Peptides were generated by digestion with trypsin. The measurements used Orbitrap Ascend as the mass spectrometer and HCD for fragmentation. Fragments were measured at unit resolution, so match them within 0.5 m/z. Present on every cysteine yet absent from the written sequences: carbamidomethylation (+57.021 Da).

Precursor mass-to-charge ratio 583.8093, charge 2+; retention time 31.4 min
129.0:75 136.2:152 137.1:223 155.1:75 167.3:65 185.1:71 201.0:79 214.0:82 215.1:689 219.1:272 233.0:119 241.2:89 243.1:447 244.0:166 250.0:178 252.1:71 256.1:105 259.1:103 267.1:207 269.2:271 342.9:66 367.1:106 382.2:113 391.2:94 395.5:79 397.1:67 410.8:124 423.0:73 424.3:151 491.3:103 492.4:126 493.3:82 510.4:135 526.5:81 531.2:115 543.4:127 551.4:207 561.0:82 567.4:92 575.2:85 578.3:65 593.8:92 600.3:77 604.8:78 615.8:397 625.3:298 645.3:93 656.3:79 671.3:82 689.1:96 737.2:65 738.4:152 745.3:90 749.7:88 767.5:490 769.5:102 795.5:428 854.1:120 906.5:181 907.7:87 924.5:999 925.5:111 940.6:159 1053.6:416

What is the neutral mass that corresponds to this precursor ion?
(m/z − 1.00728) × 2 = 1165.604 Da.

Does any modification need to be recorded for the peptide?
Yes. Reportable: a heavy SILAC label on K10.

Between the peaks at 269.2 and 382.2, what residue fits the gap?
The gap is 113.0, which matches leucine or isoleucine (L/I), residue mass 113.1.

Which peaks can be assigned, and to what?
155.1 is y1 +K[Label:13C(6)15N(2)], 269.2 is y2 +N, 382.2 is y3 +I, 510.4 is y4 +Q, 625.3 is y5 +D, 738.4 is y6 +L, 795.5 is y7 +G, 924.5 is y8 +E, 1053.6 is y9 +E, 243.1 is b2 +IE, 137.1 is y1-H2O, 252.1 is y2-NH3, 906.5 is y8-H2O, 215.1 is a2, 907.7 is y8-H2O isotope, 925.5 is y8 isotope

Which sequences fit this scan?
IEEGLDQINK[Label:13C(6)15N(2)], probability 99%

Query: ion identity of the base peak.
It is y8 at m/z 924.5: the last 8 residues (EGLDQINK), charge 1+.

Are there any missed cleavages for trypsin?
It has none.

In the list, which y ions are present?
y1, y2, y3, y4, y5, y6, y7, y8 and y9.

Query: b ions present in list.
b2.